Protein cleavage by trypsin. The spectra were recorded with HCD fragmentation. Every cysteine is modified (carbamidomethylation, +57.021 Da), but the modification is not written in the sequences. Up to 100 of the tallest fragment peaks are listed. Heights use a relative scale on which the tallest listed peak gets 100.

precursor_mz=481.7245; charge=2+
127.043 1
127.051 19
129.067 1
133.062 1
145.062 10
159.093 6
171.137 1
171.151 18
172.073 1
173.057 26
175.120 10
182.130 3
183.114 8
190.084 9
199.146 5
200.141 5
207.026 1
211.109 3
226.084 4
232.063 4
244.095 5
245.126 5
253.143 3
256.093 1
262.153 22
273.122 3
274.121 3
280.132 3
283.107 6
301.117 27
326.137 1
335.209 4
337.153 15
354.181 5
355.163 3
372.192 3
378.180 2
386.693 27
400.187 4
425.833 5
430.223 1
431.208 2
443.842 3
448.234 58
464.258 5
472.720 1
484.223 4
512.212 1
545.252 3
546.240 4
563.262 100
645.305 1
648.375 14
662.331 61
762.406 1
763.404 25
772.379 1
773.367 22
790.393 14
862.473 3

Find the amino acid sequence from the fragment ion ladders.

A precursor at m/z 481.7245 with charge 2+ means a neutral mass of 961.434 Da.

Here is the y series, read from the C-terminus and starting from water plus a proton (19.018):
y1 175.120: +156.102 = R
y2 262.153: +87.033 = S
y3 448.234: +186.081 = W
y4 563.262: +115.028 = D
y5 662.331: +99.069 = V
y6 790.393: +128.062 = Q
MH+ - last y ion: 172.05 = a gap consistent with D + G

b series, N-terminal end first, starting from the mass of a proton (1.007):
b2 173.057: +172.050 = a gap consistent with D + G
b3 301.117: +128.060 = Q
b4 400.187: +99.070 = V

From these steps alone: <172.050>QVDWSR.

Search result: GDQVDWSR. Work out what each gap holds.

172.050: GD, 172.048 by calculation
Calculated mass 961.425 Da; observed 961.434 Da.

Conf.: confident, 99%
What each peak is:
a2	145.062
imm(W)	159.093
b2	173.057
y1	175.120
internal DQ	244.095
y2-NH3	245.126
y2	262.153
a3	273.122
internal WS	274.121
b3-H2O	283.107
b3	301.117
a4	372.192
y6-H2O²⁺	386.693
b4	400.187
y3-H2O	430.223
y3-NH3	431.208
y3	448.234
precursor-H2O²⁺	472.720
y4-H2O	545.252
y4-NH3	546.240
y4	563.262
y5-NH3	645.305
y5	662.331
y6-H2O	772.379
y6-NH3	773.367
y6	790.393